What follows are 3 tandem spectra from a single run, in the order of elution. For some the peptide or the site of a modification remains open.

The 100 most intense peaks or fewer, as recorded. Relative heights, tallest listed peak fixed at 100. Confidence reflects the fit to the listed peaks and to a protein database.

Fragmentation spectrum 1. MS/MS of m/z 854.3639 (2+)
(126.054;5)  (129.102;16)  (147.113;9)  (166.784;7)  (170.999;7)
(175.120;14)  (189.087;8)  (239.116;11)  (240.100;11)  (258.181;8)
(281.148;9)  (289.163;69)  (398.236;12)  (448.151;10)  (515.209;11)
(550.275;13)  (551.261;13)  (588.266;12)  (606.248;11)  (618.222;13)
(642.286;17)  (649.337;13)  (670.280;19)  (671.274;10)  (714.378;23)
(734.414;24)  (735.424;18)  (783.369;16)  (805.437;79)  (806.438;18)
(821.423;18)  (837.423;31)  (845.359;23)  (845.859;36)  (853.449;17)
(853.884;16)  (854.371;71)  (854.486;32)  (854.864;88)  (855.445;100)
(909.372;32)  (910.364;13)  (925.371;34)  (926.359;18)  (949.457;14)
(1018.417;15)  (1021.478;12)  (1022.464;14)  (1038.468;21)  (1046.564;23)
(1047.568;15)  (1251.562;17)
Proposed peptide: unknown

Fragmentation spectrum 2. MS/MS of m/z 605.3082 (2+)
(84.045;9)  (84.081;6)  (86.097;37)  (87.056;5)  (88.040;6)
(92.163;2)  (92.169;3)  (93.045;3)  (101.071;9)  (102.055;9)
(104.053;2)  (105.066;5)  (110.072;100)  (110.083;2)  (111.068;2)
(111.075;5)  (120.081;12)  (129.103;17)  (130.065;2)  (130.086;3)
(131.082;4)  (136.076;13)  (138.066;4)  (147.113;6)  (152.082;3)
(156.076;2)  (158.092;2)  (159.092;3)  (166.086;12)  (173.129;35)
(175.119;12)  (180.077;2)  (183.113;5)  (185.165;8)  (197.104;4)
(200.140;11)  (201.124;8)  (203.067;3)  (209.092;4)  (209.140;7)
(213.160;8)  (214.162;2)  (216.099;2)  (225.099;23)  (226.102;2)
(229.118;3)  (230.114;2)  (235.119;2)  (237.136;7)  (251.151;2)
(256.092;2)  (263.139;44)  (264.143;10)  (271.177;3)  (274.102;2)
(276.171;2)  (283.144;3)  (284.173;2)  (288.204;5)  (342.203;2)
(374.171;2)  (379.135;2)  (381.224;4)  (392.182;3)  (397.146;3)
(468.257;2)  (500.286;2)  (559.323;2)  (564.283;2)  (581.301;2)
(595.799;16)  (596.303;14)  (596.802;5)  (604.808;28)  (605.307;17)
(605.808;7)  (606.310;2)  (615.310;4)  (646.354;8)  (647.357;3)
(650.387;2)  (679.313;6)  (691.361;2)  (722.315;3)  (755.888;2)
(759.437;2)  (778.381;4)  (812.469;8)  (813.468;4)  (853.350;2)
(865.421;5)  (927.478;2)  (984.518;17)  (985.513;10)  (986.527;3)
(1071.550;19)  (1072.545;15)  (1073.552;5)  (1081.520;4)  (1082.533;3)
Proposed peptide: HSGDYFTLLR with an M+1 precursor
Confidence in the match: favoured
Next best: none
Peak assignments: imm L/I at 86.097, imm D at 88.040, imm H at 110.072, imm H iso1 at 111.075, imm F at 120.081, imm Y at 136.076, y1-17 at 158.092, y1 at 175.119, a2 at 197.104, b2 at 225.099, b2 iso1 at 226.102, y2-17 at 271.177, y2 at 288.204, b4-18 at 379.135, b4 at 397.146, precursor-18^2+ at 595.799, precursor-18^2+ iso1 at 596.303, precursor-18^2+ iso2 at 596.802, precursor^2+ at 604.808, precursor^2+ iso1 at 605.307, precursor^2+ iso2 at 605.808, precursor^2+ iso3 at 606.310, y6 at 812.469, y6 iso1 at 813.468, y8 at 984.518, y8 iso1 at 985.513, y9 at 1071.550, y9 iso1 at 1072.545, y9 iso2 at 1073.552

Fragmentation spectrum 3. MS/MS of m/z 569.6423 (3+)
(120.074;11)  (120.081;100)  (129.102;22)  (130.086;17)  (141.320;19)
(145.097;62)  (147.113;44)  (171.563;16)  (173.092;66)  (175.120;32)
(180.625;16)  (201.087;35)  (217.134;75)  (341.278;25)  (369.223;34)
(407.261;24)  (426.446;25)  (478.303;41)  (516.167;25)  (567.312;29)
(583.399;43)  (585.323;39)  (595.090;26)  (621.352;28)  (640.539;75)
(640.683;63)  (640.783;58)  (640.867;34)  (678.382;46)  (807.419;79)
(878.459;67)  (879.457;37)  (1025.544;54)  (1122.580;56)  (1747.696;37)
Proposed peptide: TAEGLLPFAEAEAFLK
Confidence in the match: secure
Next best: none
Mods: none | Calculated mass: 1705.8927 Da
Peak assignments: imm F at 120.081, y1-18 at 129.102, y1-17 at 130.086, a2 at 145.097, y1 at 147.113, b2 at 173.092, internal AE at 201.087, y3 at 407.261, y4 at 478.303, b6-18 at 567.312, b6 at 585.323, y6 at 678.382, y7 at 807.419, y8 at 878.459, y8 iso1 at 879.457, y9 at 1025.544, y10 at 1122.580

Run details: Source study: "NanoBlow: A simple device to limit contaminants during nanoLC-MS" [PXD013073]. The biological source of the sample is Mus musculus. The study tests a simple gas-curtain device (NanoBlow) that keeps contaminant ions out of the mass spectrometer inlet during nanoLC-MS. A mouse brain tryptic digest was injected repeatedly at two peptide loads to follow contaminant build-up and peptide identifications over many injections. Protease: trypsin. Tandem mass spectra were obtained on Q Exactive by means of HCD fragmentation.